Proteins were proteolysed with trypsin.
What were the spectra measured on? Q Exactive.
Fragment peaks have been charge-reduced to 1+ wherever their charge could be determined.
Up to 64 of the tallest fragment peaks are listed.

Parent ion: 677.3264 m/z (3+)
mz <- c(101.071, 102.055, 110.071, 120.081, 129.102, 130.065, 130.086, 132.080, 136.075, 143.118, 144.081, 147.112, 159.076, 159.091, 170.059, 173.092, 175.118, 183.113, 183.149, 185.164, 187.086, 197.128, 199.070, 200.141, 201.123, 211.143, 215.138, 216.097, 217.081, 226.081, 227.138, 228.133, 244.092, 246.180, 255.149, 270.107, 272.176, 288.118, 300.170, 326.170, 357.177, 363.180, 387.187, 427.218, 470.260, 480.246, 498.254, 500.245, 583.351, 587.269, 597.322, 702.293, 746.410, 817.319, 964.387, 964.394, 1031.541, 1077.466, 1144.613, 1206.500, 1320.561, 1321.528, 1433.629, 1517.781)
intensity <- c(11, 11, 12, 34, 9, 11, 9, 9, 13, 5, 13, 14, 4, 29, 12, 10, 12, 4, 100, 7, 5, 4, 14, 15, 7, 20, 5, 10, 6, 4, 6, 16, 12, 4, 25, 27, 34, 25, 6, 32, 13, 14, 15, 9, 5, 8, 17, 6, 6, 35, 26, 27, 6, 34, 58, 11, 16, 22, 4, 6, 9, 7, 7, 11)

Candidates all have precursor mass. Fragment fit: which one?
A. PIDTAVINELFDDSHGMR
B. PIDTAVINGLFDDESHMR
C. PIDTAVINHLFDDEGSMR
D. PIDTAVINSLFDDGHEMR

The answer is A, PIDTAVINELFDDSHGMR.

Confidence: high
Fragment assignments: {"175.118": "y1", "363.180": "y3", "500.245": "y4", "587.269": "y5", "702.293": "y6", "817.319": "y7", "964.394": "y8", "1077.466": "y9", "1206.500": "y10", "1320.561": "y11", "1433.629": "y12", "211.143": "b2", "326.170": "b3", "427.218": "b4", "498.254": "b5", "597.322": "b6", "480.246": "b5-H2O", "183.149": "a2", "470.260": "a5", "173.092": "int TA", "199.070": "int DT-H2O", "216.097": "int NE-CO", "217.081": "int DT", "226.081": "int NE-H2O", "228.133": "int IN", "244.092": "int NE", "270.107": "int DTA-H2O", "288.118": "int DTA", "357.177": "int INE", "387.187": "int DTAV", "102.055": "imm(E)", "110.071": "imm(H)", "120.081": "imm(F)"}